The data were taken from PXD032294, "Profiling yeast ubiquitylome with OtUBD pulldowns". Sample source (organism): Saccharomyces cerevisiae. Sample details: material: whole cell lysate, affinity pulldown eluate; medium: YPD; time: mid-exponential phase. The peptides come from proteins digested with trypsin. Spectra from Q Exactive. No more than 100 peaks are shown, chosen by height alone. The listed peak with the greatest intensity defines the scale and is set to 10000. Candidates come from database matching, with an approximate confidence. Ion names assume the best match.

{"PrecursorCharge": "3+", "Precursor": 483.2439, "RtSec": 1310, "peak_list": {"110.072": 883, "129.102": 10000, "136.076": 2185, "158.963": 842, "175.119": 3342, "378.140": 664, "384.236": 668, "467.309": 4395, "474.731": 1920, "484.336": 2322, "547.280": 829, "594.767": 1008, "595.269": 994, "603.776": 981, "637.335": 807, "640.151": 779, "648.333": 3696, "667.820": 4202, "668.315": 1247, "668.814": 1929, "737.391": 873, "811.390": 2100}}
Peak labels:
| m/z | ion |
|---|---|
| 110.072 | imm(H) |
| 136.076 | imm(Y) |
| 175.119 | y1 |
| 474.731 | y7++ |
| 547.280 | y4 |
| 594.767 | y9-H2O++ |
| 595.269 | y9-H2O++ iso1 |
| 603.776 | y9++ |
| 637.335 | b5 |
| 648.333 | y5 |
| 667.820 | y10++ |
| 811.390 | y6 |
Best hit: IKEEHYTEKDR
Confidence: almost certain
Modified residues: none | Chemical formula: C62H98N18O22 | Error: -0.3 ppm | Intensity explained: 49% | Cleavages seen: 7 of 10 | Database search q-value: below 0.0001 | Species: Saccharomyces cerevisiae